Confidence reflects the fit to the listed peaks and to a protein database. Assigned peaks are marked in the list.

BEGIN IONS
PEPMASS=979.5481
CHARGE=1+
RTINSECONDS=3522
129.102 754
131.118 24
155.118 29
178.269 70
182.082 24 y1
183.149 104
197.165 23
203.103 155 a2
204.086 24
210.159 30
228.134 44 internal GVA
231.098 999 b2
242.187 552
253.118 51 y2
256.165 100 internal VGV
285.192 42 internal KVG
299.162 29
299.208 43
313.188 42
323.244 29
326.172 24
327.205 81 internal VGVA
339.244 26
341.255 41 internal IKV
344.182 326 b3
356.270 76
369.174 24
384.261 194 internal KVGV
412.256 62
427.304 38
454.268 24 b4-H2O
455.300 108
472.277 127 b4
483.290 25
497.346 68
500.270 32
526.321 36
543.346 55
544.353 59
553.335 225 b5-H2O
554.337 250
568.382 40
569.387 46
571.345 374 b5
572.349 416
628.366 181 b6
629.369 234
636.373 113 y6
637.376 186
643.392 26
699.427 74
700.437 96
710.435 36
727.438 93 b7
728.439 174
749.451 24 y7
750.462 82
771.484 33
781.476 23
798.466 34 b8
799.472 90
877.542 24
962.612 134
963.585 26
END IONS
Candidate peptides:
1. TEIKVGVAY 0.99
Elemental formula: C45H74N10O14
Monoisotopic mass: 978.5386 Da
Precursor mass error: +2.3 ppm
Species: Homo sapiens
Precursor neutral mass: 978.541 Da
Order not fixed by the main ion series: T1-E2

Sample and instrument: The sample under study is from Homo sapiens. The study profiles HLA class I and class II (HLA-DR) ligandomes of primary acute myeloid leukemia tumor samples and two AML cell lines to look for endogenous neoantigens from recurrent shared mutations such as NPM1. Thirteen patient PBMC samples were each measured three times with complementary acquisition methods on an Orbitrap Elite, and the cell lines were measured on a Fusion Lumos. The sample: clinical group: acute myeloid leukemia; extract: HLA-bound peptides (immunoprecipitation). No protease was used to prepare these peptides. Ions fragmented via HCD.